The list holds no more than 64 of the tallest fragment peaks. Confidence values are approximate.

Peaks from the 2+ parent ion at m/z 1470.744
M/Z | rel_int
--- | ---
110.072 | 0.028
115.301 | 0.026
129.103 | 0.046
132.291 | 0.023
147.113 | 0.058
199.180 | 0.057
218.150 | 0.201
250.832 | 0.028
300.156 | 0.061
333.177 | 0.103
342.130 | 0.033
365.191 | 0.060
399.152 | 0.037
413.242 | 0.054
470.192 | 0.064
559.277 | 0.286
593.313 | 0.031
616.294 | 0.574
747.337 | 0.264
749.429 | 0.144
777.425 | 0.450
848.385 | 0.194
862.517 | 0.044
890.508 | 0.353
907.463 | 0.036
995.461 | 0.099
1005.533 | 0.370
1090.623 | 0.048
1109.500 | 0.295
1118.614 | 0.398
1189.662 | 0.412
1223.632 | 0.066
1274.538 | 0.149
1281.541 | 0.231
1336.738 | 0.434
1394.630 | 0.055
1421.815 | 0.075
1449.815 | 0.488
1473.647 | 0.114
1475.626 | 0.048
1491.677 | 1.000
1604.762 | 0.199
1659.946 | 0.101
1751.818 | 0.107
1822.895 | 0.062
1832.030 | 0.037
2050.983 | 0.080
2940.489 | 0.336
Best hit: LIGELNHIDLAFLPIGDNFTMGPEDAK
Assignment confidence: 99%
Mods: none | Monoisotopic mass: 2939.4739 Da | Explained intensity: 94% | Bonds covered: 19 of 26 | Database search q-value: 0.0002 | Source protein: UPF0173 metal-dependent hydrolase YtkL (ytkL, Q795U4) | Organism: Bacillus subtilis
Fragment matches:
ion	m/z
y14	1491.68
y6	616.29
b13	1449.82
b7	777.43
b12	1336.74
b11	1189.66
b10	1118.61
b9	1005.53
b8	890.51
parent	2940.49
y10	1109.50
y5	559.28
y7	747.34
y12	1281.54
y2	218.15
y15	1604.76
y8	848.39
a7	749.43
y14-H2O	1473.65
y16	1751.82
y3	333.18
b15	1659.95
y9	995.46
y19	2050.98
a13	1421.82
y17	1822.90
int. IGE	300.16
int. LNH	365.19
y1	147.11
a2	199.18
y13	1394.63
b4	413.24
a10	1090.62
y1-H2O	129.10
a8	862.52
int. GPED	399.15
int. PED	342.13
immonium H	110.07

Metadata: This one is from Bacillus subtilis subsp. subtilis str. 168. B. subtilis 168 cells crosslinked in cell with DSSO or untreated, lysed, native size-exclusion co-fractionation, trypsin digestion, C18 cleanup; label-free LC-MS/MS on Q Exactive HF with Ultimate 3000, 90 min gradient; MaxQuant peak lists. Peptides were produced with trypsin as the protease.